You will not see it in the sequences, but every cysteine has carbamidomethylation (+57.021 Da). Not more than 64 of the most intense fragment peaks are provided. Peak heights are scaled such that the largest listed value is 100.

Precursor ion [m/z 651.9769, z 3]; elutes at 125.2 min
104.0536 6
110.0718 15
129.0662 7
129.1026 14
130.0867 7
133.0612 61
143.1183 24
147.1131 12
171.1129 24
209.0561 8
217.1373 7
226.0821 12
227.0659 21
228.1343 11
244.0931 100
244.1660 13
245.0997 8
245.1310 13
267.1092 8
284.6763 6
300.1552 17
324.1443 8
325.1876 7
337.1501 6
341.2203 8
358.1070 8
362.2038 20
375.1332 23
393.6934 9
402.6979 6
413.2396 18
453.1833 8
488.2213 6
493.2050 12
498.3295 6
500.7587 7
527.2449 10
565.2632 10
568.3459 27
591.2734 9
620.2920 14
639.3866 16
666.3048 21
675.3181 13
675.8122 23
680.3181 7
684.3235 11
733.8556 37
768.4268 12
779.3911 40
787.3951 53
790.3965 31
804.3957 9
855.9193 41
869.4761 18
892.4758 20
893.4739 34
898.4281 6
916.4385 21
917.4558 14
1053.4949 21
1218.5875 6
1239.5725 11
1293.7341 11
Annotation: 104.0536 (Imm-M), 110.0718 (Imm-H), 129.1026 (y1-H2O), 130.0867 (y1-NH3), 147.1131 (y1), 217.1373 (int. ML-CO), 226.0821 (b2-H2O), 227.0659 (b2-NH3), 228.1343 (int. VQ), 244.0931 (b2), 245.1310 (int. ML), 267.1092 (int. HE), 324.1443 (int. WH), 341.2203 (int. LVQ), 358.1070 (b3-NH3), 362.2038 (y4), 375.1332 (b3), 488.2213 (b4), 591.2734 (y6), 620.2920 (y11^2), 675.3181 (y12-H2O^2), 675.8122 (y12-NH3^2), 684.3235 (y12^2), 733.8556 (y13^2), 787.3951 (y8), 790.3965 (y14^2), 855.9193 (y15^2), 898.4281 (y9-H2O), 916.4385 (y9), 1053.4949 (y10), 1239.5725 (y11)
Plausible peptides:
* DQMLVQWHEPVNDGGTK: 99%
Share of listed intensity explained: 54%
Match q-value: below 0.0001
Protein: Titin (TTN, Q8WZ42)
Position in protein: 25446-25462
Residues whose order the peaks leave open: D1-Q2, P10-V11, N12-D13, G14-T16
Probable second peptide in the scan: VAPEEHPTLLTEAPLNPK, 3+, precursor 652.69. Ions: 171.1129 (b2), 244.1660 (y2), 568.3459 (y5), 639.3866 (y6), 768.4268 (y7), 869.4761 (y8), 1293.7341 (y12)

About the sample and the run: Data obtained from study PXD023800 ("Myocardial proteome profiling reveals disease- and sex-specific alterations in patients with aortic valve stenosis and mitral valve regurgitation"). The sample originates from Homo sapiens. Sample details: run type: pooled QC; method: Q Exactive HF-X, label-free data-dependent acquisition, unfractionated. The proteins had been digested by trypsin. The technique used to fragment the peptides was HCD.